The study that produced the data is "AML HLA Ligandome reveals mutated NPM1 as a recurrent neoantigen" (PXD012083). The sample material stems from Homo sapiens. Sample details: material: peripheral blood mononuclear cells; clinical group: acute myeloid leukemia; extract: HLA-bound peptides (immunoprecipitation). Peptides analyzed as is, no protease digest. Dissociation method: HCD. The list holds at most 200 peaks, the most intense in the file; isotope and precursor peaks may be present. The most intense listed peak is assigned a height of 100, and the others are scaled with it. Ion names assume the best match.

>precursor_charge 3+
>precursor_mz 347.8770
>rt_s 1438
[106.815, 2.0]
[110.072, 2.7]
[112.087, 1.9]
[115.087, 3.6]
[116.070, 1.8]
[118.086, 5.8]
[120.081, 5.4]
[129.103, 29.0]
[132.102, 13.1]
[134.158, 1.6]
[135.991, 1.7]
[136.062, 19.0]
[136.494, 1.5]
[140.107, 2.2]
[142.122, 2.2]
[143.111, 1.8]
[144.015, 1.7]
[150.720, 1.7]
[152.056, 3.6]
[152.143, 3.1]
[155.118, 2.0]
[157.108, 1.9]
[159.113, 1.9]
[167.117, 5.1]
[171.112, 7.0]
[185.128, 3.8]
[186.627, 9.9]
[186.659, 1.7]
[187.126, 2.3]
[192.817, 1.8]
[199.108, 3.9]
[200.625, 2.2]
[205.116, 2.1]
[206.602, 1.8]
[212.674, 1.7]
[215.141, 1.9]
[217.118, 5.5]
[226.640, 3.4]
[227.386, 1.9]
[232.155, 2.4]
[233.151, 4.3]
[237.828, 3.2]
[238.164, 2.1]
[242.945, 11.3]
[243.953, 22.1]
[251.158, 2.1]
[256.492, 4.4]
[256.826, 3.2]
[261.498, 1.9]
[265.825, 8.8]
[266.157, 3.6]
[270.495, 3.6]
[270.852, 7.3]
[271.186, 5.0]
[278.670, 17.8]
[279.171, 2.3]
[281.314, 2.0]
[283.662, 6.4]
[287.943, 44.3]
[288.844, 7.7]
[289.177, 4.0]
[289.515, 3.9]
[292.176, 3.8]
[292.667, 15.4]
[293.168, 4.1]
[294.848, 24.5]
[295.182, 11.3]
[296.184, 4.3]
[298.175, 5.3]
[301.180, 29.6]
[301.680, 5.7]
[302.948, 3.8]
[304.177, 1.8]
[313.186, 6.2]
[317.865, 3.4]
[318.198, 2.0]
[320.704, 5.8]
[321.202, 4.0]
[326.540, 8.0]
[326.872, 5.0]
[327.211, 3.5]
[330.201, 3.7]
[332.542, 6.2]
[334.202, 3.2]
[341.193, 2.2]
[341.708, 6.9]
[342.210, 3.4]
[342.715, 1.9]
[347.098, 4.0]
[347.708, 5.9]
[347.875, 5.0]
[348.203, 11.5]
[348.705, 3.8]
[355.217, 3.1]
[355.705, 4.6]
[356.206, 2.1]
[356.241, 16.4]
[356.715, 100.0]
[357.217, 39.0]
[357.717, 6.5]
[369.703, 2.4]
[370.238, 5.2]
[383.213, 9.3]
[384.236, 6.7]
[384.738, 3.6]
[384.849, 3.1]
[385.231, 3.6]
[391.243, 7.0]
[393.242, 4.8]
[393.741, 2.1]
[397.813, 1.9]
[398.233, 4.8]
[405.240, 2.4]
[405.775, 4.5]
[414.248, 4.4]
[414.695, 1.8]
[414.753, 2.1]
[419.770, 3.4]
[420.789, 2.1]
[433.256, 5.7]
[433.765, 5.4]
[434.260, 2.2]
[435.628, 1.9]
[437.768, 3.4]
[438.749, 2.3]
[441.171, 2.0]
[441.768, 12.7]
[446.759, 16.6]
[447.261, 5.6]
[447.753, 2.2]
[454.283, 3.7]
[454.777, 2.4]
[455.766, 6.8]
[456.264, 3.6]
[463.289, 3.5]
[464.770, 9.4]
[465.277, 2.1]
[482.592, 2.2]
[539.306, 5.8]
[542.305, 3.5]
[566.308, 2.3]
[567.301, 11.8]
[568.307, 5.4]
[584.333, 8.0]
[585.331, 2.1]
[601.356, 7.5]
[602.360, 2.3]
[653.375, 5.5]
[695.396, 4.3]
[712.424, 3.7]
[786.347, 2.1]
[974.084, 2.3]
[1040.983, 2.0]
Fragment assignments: y1 (132.102) | y2 (233.151) | y3 (330.201) | b2^2 (157.108) | b3^2 (200.625) | b5 (584.333) | b5^2 (292.667) | b6 (712.424) | b6^2 (356.715) | b7^2 (405.240) | b8^2 (455.766) | y2-H2O (215.141) | y6-NH3^2 (313.186) | b3-NH3 (383.213) | b5-NH3 (567.301) | b5-H2O^2 (283.662) | b6-NH3 (695.396) | b8-H2O^2 (446.759) | parent^3 (347.875) | internal RSP (341.193) | imm(R-NH3) (112.087) | b5^2 isotope (293.168) | b6^2 isotope (357.217) | b6^2 2nd isotope (357.717) | b8-H2O^2 isotope (447.261) | b8^2 isotope (456.264) | b5-NH3 isotope (568.307) | b5 isotope (585.331)
Proposed sequence: RRSPSKPTL
Estimated probability: 99%
Chemical formula: C44H80N16O13 | Monoisotopic mass: 1040.6091 Da | Precursor error: +0.1 ppm | Backbone bonds with an ion: 6 of 8 | Organism: Homo sapiens | Precursor neutral mass: 1040.609 Da | Residues whose order the peaks leave open: P4-S5